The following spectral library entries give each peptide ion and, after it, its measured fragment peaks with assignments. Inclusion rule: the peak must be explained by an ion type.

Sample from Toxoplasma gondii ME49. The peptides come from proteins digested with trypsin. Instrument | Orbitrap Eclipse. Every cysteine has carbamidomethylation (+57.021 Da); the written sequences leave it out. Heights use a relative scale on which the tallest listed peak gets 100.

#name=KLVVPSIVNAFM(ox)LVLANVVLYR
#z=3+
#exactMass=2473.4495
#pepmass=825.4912
m/e, rel_int [%], assignment
120.081, 31, imm. F
136.075, 9, imm. Y
175.119, 15, y1
201.124, 9, int. SI
213.158, 10, int. LV
233.132, 9, int. M(ox)L-CO
261.125, 9, int. M(ox)L
338.185, 10, y2
440.323, 32, b4
451.270, 16, y3
480.189, 9, int. NAFM(ox)
511.320, 10, b10²⁺
550.338, 18, y4
658.374, 15, b12²⁺
714.925, 10, b13²⁺
746.420, 14, y6-NH3
763.444, 32, y6
834.485, 50, y7
947.567, 100, y8
1021.644, 24, b10
1046.635, 47, y9
1159.724, 25, y10
Posterior probability: 99%

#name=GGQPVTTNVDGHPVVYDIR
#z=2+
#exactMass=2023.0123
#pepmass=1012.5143
m/e, rel_int [%], assignment
110.071, 3, imm. H
115.050, 5, b2
158.092, 2, y1-NH3
169.133, 21, int. PV-CO
175.119, 15, y1
197.128, 13, int. PV
201.123, 3, int. VT
216.098, 2, int. TN
243.109, 16, b3
271.176, 3, y2-NH3
280.166, 8, int. PVT-H2O
288.203, 100, y2
296.197, 3, int. PVV
297.156, 6, int. TNV-H2O
298.176, 13, int. PVT
299.136, 2, int. TTN-H2O
310.113, 2, int. DGH
315.167, 2, int. TNV
317.145, 2, int. TTN
340.162, 10, b4
386.203, 2, y3-NH3
403.231, 7, y3
439.233, 5, b5
513.266, 5, int. PVTTN
540.276, 2, b6
549.265, 2, y4-NH3
566.293, 11, y4
574.286, 6, int. PVVYD
612.338, 5, int. PVTTNV
665.362, 12, y5
687.370, 2, int. PVVYDI
742.881, 3, y13²⁺
764.427, 3, y6
793.402, 9, y14²⁺
837.403, 3, b9-NH3
844.453, 4, y7-NH3
861.482, 93, y7
882.951, 3, y16-NH3²⁺
891.463, 17, y16²⁺
946.479, 2, y17-H2O²⁺
998.539, 12, y8
1038.529, 2, y9-NH3
1055.561, 63, y9
1135.548, 8, a12
1163.541, 10, b12
1170.589, 45, y10
1269.655, 18, y11
1359.666, 2, b14
1366.673, 3, y12-NH3
1383.699, 28, y12
1458.730, 3, b15
1484.745, 29, y13
1567.798, 3, y14-H2O
1568.752, 3, y14-NH3
1585.790, 35, y14
1684.852, 6, y15
1736.812, 6, b17
1781.909, 13, y16
Posterior probability: 99%

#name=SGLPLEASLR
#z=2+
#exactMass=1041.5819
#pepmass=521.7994
m/e, rel_int [%], assignment
84.044, 3, imm. E-H2O
86.096, 52, imm. L/I
143.118, 6, int. GL-CO
145.061, 2, b2
171.113, 4, int. GL
175.119, 10, y1
183.149, 26, int. LP-CO
201.122, 2, int. SL
211.144, 11, int. LP
258.144, 6, b3
340.187, 6, int. PLE
375.235, 4, y3
393.230, 67, y7²⁺
446.272, 21, y4
449.774, 2, y8²⁺
557.301, 3, y5-H2O
575.315, 55, y5
688.399, 32, y6
767.436, 4, y7-H2O
768.428, 3, y7-NH3
785.452, 100, y7
Posterior probability: 99%

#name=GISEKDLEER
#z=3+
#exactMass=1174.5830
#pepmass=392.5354
m/e, rel_int [%], assignment
84.044, 10, imm. E-H2O
84.081, 21, imm. K-NH3
86.096, 51, imm. L/I
143.118, 100, a2
175.119, 44, y1
304.163, 26, y2
395.209, 38, y6²⁺
433.207, 17, y3
503.251, 12, y8²⁺
546.291, 41, y4
661.318, 65, y5
789.414, 45, y6
Posterior probability: 99%

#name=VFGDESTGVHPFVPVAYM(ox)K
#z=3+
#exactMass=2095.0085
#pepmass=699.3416
m/e, rel_int [%], assignment
110.071, 9, imm. H
120.081, 100, imm. F
129.102, 14, y1-H2O
136.075, 19, imm. Y
147.112, 10, y1
219.149, 90, a2
247.144, 16, b2
294.148, 14, y2
528.253, 15, y4
660.374, 18, y6-CH4SO
724.372, 41, y6
774.895, 18, y14²⁺
839.425, 17, y15²⁺
893.447, 59, y17-CH4SO²⁺
925.445, 57, y17²⁺
966.982, 16, y18-CH4SO²⁺
967.490, 21, y18-CH4SO²⁺ 13C
998.993, 17, y18²⁺
1003.566, 35, y9-CH4SO
1067.563, 39, y9
1126.518, 26, b11
Posterior probability: 99%

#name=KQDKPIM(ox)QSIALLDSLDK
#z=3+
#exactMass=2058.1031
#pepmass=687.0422
m/e, rel_int [%], assignment
120.080, 26, b2-H2O²⁺
129.102, 59, y1-H2O
130.085, 9, y1-NH3
147.113, 28, y1
183.149, 32, int. PI-CO
211.144, 27, int. PI
216.098, 17, int. QS
240.135, 16, b2-NH3
262.139, 19, y2
354.182, 10, b3-H2O
372.191, 11, b3
462.257, 37, y4
500.287, 12, b4
528.269, 16, b9-NH3²⁺
559.275, 11, y5-H2O
577.286, 26, y5
593.323, 12, b10²⁺
628.833, 12, b11²⁺
681.371, 31, parent-NH3³⁺
690.368, 44, y6
803.453, 34, y7
874.493, 100, y8
901.997, 14, y16²⁺
957.503, 25, y17-NH3²⁺
987.575, 26, y9
1074.605, 22, y10
1185.645, 13, b10
1202.663, 18, y11
Posterior probability: 99%